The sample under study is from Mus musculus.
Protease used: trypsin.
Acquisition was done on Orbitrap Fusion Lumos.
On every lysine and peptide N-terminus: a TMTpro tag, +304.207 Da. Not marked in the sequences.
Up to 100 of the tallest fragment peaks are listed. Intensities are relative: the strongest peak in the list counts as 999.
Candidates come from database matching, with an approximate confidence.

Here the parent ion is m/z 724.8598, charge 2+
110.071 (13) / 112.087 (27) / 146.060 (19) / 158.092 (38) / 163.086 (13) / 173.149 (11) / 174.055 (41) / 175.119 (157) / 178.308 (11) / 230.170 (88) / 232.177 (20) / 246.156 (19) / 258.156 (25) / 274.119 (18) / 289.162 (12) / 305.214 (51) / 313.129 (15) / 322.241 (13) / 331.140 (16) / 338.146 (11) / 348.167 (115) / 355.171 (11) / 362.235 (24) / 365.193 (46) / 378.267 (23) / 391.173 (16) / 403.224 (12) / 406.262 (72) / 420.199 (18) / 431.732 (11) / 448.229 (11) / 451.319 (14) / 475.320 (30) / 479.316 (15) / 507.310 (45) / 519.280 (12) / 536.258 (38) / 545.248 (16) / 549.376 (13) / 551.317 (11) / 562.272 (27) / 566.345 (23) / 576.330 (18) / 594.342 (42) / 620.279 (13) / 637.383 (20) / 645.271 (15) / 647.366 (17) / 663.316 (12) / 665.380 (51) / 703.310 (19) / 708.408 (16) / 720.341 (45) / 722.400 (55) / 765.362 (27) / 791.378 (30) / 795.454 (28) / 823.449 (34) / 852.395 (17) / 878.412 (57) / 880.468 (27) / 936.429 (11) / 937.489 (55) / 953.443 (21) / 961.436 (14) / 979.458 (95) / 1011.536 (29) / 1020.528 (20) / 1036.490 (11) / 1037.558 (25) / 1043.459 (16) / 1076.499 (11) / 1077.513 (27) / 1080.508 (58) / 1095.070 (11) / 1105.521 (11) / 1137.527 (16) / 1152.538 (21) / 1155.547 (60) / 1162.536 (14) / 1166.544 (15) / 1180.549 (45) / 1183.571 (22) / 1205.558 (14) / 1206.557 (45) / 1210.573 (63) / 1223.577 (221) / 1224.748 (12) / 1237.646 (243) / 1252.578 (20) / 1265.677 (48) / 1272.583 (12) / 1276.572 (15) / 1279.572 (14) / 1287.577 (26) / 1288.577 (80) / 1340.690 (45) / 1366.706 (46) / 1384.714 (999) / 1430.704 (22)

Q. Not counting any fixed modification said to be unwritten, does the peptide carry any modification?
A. Yes. Present: oxidation on M9 and oxidation to kynurenine on W10.

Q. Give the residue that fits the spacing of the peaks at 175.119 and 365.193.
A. The observed gap, 190.074, agrees with the residue mass of tryptophan (W) with oxidation to kynurenine, 190.074.

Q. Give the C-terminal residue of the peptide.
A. It is arginine (R).

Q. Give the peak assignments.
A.
175.119 → y1
365.193 → y2
1043.459 → y10
406.262 → b1
507.310 → b2
594.342 → b3
665.380 → b4
722.400 → b5
823.449 → b6
880.468 → b7
937.489 → b8
158.092 → y1-NH3
348.167 → y2-NH3
448.229 → y3-CH4SO
562.272 → y5-CH4SO
663.316 → y6-CH4SO
720.341 → y7-CH4SO
791.378 → y8-CH4SO
878.412 → y9-CH4SO
979.458 → y10-CH4SO
576.330 → b3-H2O
647.366 → b4-H2O
1020.528 → b9-CH4SO
378.267 → a1
479.316 → a2
566.345 → a3
637.383 → a4
795.454 → a6
112.087 → Imm-R-NH3
305.214 → tag ion

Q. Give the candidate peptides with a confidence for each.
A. TTSAGTGGM(+15.99)W(+3.99)R 90%

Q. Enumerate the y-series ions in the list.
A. y1, y2 and y10.

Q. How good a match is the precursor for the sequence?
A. By calculation the m/z is 724.8598, which means an error of 0.0 ppm.

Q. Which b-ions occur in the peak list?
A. b1, b2, b3, b4, b5, b6, b7 and b8.

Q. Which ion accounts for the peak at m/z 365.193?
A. The signal at m/z 365.193 corresponds to y2, namely the last 2 residues (WR), charge 1+.